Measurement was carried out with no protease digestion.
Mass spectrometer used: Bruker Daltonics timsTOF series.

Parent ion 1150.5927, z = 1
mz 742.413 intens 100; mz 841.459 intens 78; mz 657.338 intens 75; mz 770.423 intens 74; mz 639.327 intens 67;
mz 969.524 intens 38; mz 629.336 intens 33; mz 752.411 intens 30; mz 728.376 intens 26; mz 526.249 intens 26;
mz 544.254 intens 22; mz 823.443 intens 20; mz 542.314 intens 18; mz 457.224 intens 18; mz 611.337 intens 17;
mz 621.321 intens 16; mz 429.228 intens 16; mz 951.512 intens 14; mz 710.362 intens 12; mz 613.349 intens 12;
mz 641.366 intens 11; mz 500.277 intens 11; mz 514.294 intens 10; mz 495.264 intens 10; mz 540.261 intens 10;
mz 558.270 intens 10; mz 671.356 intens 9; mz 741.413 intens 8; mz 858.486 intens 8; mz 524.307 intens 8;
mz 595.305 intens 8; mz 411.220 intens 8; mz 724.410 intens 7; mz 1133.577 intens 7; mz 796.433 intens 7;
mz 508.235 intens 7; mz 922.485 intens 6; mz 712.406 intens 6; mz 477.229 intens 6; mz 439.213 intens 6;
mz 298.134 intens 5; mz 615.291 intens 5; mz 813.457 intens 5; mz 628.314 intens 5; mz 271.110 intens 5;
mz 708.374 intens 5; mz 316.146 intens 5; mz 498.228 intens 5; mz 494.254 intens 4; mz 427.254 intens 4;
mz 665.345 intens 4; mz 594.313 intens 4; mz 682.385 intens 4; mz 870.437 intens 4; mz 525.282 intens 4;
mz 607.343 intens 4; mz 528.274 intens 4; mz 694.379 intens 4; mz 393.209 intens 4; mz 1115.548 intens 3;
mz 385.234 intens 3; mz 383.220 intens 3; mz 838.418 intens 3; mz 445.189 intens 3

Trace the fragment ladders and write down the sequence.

Given a precursor m/z of 1150.5927 and a charge of 1+, the neutral mass equals 1149.585 Da.

The y ions, taken from the C-terminus, build up from water plus a proton (19.018):
y 494.254: +475.236 = a stretch of undetermined residues
y 607.343: +113.089 = L/I
y 694.379: +87.036 = S
y 922.485: +228.106 = possibly D + L/I, or E + V, or M + P (order not shown)
Last y -> MH+ (whole peptide): 228.11 = possibly D + L/I, or E + V, or M + P (order not shown)

b series, reading in from the N-terminus, initial value a proton (1.007):
b 457.224: +456.217 = a stretch of undetermined residues
b 544.254: +87.030 = S
b 657.338: +113.084 = L/I
b 770.423: +113.085 = L/I
b 841.459: +71.036 = A
b 969.524: +128.065 = Q
Subtracting water and the last b ion from MH+: 163.06 = Y

What the steps support is [228.11 Da][228.106 Da]SLLAQY; they leave the rest open. Mass does not tell L from I, so L stands for either.

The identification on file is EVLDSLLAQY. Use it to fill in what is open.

228.11 Da is EV, whose residues add up to 228.111.
228.106 Da is LD, whose residues add up to 228.111.
Total: 1149.592 Da calculated, 1149.585 Da from the precursor.

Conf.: confident, 99%
Ion assignments: 841.46 b8, 657.34 b6, 770.42 b7, 639.33 b6-H2O, 969.52 b9, 629.34 a6, 752.41 b7-H2O, 526.25 b5-H2O, 544.25 b5, 823.44 b8-H2O, 457.22 b4, 429.23 a4, 951.51 b9-H2O, 1133.58 prec-NH3, 922.49 y8, 298.13 internal LDS-H2O, 813.46 a8, 316.15 internal LDS, 494.25 y4, 607.34 y5, 694.38 y6